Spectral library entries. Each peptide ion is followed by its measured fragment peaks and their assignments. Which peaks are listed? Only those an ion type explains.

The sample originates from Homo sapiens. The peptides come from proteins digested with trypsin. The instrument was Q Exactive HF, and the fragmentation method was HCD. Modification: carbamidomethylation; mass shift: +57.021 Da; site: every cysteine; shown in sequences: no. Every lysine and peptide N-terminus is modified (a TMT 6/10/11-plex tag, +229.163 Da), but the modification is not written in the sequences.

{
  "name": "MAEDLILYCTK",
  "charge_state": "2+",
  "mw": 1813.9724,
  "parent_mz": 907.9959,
  "ions": [[136.0758, 57, "Y immonium"], [230.1704, 100, "whole tag"], [333.2158, 10, "a1"], [361.2106, 19, "b1"], [376.2758, 20, "y1"], [432.2482, 9, "b2"], [477.3238, 9, "y2"], [561.2907, 9, "b3"], [637.3538, 11, "y3"], [676.3174, 68, "b4"], [789.4013, 33, "b5"], [800.4181, 12, "y4"], [902.4857, 18, "b6"], [913.5018, 9, "y5"], [1015.5686, 9, "b7"]]
}
Certainty: 99%

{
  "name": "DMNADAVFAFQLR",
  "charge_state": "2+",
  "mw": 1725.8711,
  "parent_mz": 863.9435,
  "ions": [[120.0811, 56, "F immonium"], [158.0925, 10, "y1-17"], [175.1191, 25, "y1"], [230.1703, 100, "whole tag"], [288.2032, 5, "y2"], [345.1964, 24, "b1"], [448.2430, 6, "a2"], [476.2383, 6, "b2"], [590.2804, 8, "b3"], [661.3181, 6, "b4"], [776.3451, 26, "b5"], [847.3818, 26, "b6"], [946.4491, 15, "b7"], [951.5402, 20, "y8"], [1251.6481, 6, "y11"], [1382.6904, 5, "y12"]]
}
Certainty: 99%